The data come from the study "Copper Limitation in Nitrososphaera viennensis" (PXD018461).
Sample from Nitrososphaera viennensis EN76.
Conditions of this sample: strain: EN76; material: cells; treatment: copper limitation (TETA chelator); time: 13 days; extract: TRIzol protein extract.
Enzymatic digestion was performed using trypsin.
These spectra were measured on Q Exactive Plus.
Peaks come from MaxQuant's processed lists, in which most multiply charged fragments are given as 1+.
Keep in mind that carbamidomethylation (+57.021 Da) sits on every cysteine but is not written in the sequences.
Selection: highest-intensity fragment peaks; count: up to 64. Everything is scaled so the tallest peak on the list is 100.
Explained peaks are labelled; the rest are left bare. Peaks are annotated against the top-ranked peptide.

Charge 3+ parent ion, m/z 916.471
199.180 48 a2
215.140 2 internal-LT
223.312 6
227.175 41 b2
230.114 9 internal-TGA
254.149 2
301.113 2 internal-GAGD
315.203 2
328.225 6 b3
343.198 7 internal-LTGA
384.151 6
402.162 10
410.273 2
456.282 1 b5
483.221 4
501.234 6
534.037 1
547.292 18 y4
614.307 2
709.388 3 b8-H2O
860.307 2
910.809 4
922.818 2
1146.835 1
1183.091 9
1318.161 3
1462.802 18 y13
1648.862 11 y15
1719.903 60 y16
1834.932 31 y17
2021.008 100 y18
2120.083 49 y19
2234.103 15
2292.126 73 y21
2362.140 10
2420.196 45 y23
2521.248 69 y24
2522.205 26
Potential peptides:
1. ILTGAGDVWDAADILGYIAGLDSRER | 90%
Modified residues: none | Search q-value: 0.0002 | From protein: PfkB family carbohydrate kinase (NVIE_024230, A0A060HMH5) | Protein positions: 286-311 | Species: Nitrososphaera viennensis